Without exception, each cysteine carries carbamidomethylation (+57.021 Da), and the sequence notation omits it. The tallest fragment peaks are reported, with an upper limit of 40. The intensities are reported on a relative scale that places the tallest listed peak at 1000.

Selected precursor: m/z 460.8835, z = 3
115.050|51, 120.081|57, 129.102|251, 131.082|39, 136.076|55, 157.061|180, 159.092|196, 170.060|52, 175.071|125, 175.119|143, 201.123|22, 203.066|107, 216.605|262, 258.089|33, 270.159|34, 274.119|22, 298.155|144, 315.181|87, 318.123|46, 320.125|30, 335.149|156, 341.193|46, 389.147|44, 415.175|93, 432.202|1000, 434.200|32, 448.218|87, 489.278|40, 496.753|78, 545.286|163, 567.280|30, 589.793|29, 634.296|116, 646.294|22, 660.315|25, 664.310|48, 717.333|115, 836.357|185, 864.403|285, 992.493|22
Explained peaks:
175.119 → y(1)+ +R
335.149 → y(2)+ +C
432.202 → y(3)+ +P
216.605 → y(3)++
545.286 → y(4)+ +I
660.315 → y(5)+ +D
717.333 → y(6)+ +G
864.403 → y(7)+ +F
992.493 → y(8)+ +K
496.753 → y(8)++
589.793 → y(9)++ +W
203.066 → b(2)+ +SD
389.147 → b(3)+ +W
664.310 → b(5)+ +KF
836.357 → b(7)+ +GD
318.123 → y(2)-NH3+
415.175 → y(3)-NH3+
646.294 → b(5)-H2O+
175.071 → a(2)+
258.089 → int PC
315.181 → int WK
320.125 → int FGD
448.218 → int KFGD
120.081 → imm(F)
159.092 → imm(W)
Sequences that fit:
  SDWKFGDIPCR (0.99)
Modifications: only the fixed ones | Formula: C61H89N17O18S | Monoisotopic mass: 1379.6292 Da | Cleavages seen: 9 of 10 | Precursor neutral mass: 1379.629 Da | Residues the ladder does not order: S1-D2

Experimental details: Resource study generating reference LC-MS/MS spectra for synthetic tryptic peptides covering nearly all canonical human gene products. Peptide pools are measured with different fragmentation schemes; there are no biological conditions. Experimental condition: run type: standard. The data were collected using HCD fragmentation. The sample consists of synthetic peptides.